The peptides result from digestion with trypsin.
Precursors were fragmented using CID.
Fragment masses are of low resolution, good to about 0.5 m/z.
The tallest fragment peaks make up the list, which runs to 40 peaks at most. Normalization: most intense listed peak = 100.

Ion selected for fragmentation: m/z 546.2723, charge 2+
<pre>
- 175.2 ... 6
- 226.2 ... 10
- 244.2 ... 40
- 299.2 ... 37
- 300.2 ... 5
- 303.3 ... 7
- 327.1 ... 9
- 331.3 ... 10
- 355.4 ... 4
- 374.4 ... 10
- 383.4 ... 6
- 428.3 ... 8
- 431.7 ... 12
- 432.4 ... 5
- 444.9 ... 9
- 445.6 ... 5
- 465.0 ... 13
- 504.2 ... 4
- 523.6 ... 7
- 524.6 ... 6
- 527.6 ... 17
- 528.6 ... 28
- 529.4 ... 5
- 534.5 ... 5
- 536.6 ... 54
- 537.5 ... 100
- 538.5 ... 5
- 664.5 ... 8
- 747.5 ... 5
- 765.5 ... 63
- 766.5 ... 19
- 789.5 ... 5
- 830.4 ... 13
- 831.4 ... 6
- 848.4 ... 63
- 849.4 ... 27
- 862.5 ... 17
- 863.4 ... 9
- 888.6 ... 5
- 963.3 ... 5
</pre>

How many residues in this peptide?
Peptide length = 8 residues.

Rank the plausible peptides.
YYTKYEPK
Certainty: very high
Competing matches: -

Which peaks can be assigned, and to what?
ion	m/z
y2-H2O	226.2
y2	244.2
a2	299.2
b2	327.1
y3-H2O	355.4
y6-H2O^2	374.4
y6^2	383.4
b3	428.3
y7^2	465.0
parent-H2O^2	537.5
y5	664.5
y6-H2O	747.5
y6	765.5
y6 iso1	766.5
b6-H2O	830.4
b6	848.4
b6 iso1	849.4